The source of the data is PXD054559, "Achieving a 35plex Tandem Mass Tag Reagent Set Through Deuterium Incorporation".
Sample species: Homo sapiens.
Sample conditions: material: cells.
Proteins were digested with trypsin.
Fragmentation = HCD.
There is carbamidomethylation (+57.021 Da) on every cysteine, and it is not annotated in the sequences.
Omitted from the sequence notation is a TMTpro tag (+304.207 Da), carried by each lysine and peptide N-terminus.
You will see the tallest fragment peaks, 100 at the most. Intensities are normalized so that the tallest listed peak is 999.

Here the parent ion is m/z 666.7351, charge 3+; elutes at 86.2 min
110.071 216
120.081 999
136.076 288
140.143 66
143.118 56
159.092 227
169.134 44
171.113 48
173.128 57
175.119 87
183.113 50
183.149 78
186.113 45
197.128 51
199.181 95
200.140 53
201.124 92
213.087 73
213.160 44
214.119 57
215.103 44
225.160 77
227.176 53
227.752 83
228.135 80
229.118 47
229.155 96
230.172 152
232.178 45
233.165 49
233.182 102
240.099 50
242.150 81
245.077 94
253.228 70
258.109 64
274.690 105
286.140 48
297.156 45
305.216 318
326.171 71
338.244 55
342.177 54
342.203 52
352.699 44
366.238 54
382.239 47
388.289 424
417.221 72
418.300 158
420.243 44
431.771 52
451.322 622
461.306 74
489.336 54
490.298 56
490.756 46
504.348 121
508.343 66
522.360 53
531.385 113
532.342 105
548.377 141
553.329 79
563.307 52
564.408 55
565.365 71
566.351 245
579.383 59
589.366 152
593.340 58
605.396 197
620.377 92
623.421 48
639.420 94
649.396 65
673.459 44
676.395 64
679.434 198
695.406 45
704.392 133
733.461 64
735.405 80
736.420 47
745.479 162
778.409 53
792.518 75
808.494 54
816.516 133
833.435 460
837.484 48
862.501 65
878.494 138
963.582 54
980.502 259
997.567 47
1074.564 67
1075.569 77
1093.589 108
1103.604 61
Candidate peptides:
* NAVDEFLLLLDK	0.99
Calculated monoisotopic mass: 1997.1694 Da
Matched intensity: 36%
Backbone bonds with an ion: 10 of 11
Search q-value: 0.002
Protein: Mucosa-associated lymphoid tissue lymphoma translocation protein 1 (MALT1, Q9UDY8)
Residues: 393-404
Taxon: Homo sapiens
What each peak is: y1 at 451.322, y2 at 566.351, y3 at 679.434, y4 at 792.518, b2 at 490.298, b3 at 589.366, b4 at 704.392, b5 at 833.435, b6 at 980.502, b7 at 1093.589, b7-H2O at 1075.569, a4 at 676.395, internal-AVD at 286.140, internal-LLD at 342.203, imm. F at 120.081, whole tag at 305.216